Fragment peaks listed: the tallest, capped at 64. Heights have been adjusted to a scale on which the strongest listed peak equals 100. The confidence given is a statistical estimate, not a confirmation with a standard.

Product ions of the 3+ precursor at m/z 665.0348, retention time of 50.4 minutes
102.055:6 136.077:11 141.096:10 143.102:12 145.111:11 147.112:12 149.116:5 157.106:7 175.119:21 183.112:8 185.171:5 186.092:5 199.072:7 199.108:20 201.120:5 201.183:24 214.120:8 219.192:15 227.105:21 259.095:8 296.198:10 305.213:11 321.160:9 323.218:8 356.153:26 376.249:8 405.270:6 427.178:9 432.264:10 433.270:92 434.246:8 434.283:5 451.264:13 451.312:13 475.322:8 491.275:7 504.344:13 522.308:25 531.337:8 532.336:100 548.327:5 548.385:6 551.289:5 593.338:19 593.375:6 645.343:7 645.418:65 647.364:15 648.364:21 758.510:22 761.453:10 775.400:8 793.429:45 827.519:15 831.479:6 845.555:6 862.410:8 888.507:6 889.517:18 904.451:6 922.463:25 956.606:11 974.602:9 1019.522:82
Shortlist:
- (itraq8)-QVLLSEPEEAAALYR, probability 99%
Modifications: an iTRAQ 8-plex tag on the N-terminus | Molecular formula: C82[13C]7H145N22[15N]O28 | Monoisotopic mass: 1992.0835 Da | Precursor mass error: -0.4 ppm | Backbone bonds with an ion: 12 of 14 | From protein: Acylamino-acid-releasing enzyme (APEH, P13798) | Protein positions: 4-18 | Order taken from the database: E9-A10, L13-Y14
Identified fragments: 175.119 (y1), 451.264 (y3), 522.308 (y4), 593.338 (y5), 793.429 (y7), 922.463 (y8), 1019.522 (y9), 433.270 (b1), 532.336 (b2), 645.418 (b3), 758.510 (b4), 845.555 (b5), 321.160 (y2-17), 434.246 (y3-17), 775.400 (y7-18), 904.451 (y8-18), 827.519 (b5-18), 405.270 (a1), 504.344 (a2), 199.108 (internal-EP-28), 214.120 (internal-AAA), 227.105 (internal-EP), 259.095 (internal-EE), 102.055 (E immonium), 136.077 (Y immonium), 305.213 (tag ion)

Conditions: Sample species: Homo sapiens. Recorded for this sample: strain: Calu-3; material: cells. The protease here was trypsin. The spectra were recorded on TripleTOF 5600.